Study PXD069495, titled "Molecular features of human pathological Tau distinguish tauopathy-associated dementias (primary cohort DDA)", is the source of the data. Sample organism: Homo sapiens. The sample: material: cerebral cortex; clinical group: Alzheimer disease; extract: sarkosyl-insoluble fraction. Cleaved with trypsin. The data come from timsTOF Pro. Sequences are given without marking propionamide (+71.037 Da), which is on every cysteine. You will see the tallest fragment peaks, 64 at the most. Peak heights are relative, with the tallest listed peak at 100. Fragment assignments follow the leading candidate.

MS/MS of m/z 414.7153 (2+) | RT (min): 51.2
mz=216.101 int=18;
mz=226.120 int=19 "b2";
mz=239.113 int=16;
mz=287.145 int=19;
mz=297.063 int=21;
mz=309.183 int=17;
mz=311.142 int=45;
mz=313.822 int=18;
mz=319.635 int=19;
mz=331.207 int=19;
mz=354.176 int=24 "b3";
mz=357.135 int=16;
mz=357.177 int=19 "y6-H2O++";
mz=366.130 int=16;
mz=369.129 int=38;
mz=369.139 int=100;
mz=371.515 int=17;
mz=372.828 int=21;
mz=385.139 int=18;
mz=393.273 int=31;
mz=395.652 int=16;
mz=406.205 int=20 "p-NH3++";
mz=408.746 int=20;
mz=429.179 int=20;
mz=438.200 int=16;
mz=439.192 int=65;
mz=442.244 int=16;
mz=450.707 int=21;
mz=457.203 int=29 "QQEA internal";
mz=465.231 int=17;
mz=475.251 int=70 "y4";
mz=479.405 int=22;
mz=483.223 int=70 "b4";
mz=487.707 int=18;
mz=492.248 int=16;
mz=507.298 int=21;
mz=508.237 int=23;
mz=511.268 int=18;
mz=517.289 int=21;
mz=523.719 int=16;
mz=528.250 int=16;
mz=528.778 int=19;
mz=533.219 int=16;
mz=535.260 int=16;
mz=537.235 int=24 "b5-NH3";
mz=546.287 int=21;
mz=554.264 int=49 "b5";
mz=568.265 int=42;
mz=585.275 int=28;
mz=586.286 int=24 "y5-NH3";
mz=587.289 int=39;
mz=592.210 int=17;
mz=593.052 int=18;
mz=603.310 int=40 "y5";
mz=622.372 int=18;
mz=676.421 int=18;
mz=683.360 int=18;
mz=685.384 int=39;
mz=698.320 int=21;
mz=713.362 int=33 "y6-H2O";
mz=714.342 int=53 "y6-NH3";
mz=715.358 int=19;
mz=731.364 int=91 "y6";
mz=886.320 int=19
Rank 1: PQQEAQK
Match confidence: probable
Modifications: none; Calculated mass: 827.4137 Da; Explained intensity: 32%; Species: Homo sapiens; Neutral mass: 827.416 Da